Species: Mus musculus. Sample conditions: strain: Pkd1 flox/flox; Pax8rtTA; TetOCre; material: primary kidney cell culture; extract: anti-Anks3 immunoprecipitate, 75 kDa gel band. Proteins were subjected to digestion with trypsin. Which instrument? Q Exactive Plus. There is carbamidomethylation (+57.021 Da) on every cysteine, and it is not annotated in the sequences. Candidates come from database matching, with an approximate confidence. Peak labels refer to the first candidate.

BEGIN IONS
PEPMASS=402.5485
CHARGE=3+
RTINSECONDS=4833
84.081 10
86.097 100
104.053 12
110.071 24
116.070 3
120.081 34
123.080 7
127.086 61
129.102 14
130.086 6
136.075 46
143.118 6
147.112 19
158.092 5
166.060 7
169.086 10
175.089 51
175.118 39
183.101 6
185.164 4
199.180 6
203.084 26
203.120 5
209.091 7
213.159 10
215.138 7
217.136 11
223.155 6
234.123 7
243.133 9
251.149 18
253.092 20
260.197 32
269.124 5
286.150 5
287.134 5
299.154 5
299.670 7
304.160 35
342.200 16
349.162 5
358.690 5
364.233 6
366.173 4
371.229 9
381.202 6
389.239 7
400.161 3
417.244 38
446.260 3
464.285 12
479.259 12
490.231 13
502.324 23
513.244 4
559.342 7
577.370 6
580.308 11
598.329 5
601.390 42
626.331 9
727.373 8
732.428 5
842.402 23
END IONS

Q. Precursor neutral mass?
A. By the relation M = (m/z − 1.00728) × 3, M is 1204.624 Da.

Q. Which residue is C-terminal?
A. It is arginine (R).

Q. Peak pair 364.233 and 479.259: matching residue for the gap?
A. The spacing of 115.026 matches aspartate (D), whose residue mass is 115.027.

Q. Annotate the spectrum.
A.
  86.097 imm. L/I
  110.071 imm. H
  120.081 imm. F
  136.075 imm. Y
  158.092 y1-NH3
  175.118 y1
  199.180 a2
  215.138 int(IE-CO)
  223.155 int(LH-CO)
  243.133 int(IE)
  251.149 int(LH)
  253.092 int(HD)
  286.150 y2-H2O
  287.134 y2-NH3
  304.160 y2
  364.233 b3
  366.173 int(LHD)
  400.161 int(HDF)
  417.244 y3
  479.259 b4
  490.231 y7++
  513.244 int(LHDF)
  580.308 y4
  598.329 a5
  626.331 b5
  727.373 y5
  842.402 y6

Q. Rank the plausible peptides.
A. {"ILHDFYIER": "99%"}

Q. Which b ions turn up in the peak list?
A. b3, b4 and b5.

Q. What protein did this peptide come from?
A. RNA polymerase II-associated protein 3 (Rpap3, Q9D706), residues 592 to 600.

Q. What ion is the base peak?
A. That peak, m/z 86.097, is imm. L/I: the immonium ion of leucine or isoleucine.